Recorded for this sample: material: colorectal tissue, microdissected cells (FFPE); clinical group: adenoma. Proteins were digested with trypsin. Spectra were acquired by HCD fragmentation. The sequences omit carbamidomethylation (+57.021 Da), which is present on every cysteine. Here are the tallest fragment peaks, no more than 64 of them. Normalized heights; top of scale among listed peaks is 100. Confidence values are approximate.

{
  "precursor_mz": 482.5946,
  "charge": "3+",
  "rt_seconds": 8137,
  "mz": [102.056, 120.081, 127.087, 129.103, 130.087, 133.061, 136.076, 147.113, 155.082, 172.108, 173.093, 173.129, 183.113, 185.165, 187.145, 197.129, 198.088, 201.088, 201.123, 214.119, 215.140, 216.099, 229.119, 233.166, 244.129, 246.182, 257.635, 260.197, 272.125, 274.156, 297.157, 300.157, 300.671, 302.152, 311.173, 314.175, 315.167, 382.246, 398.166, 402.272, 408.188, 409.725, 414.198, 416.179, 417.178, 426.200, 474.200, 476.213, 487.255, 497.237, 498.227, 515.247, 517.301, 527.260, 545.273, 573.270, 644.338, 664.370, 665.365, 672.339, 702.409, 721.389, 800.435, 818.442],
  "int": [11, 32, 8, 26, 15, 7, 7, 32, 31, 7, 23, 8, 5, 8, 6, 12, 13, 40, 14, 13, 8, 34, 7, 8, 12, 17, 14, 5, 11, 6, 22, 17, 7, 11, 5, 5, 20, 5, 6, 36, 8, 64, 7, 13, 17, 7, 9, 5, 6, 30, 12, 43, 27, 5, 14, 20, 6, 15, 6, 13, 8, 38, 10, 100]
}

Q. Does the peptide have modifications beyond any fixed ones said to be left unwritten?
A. The answer is no.

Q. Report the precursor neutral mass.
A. It comes to 1444.762 Da, via (m/z − 1.00728) × 3.

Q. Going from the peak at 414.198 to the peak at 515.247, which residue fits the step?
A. The gap is 101.049, which matches threonine (T), residue mass 101.048.

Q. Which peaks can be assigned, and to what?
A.
  147.113 y1 +K
  246.182 y2 +V
  173.129 y3 2+ +V
  402.272 y4 +G
  517.301 y5 +D
  664.370 y6 +F
  721.389 y7 +G
  818.442 y8 +P
  409.725 y8 2+
  201.088 b2 +AE
  300.157 b3 +V
  414.198 b4 +N
  515.247 b5 +T
  129.103 y1-H2O
  130.087 y1-NH3
  800.435 y8-H2O
  497.237 b5-H2O
  173.093 a2
  487.255 a5
  127.087 PG-CO internal
  155.082 PG internal
  187.145 TI-CO internal
  197.129 TI-H2O internal
  198.088 NT-H2O internal
  201.123 EV-CO internal
  214.119 VN internal
  215.140 TI internal
  216.099 NT internal
  229.119 EV internal
  272.125 DGV internal
  297.157 VNT-H2O internal
  302.152 PGF internal
  315.167 VNT internal
  417.178 PGFD internal
  474.200 PGFDG internal
  573.270 PGFDGV internal
  102.056 E immonium
  120.081 F immonium

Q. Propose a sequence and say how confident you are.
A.
* AEVNTIPGFDGVVK (prob. 99%)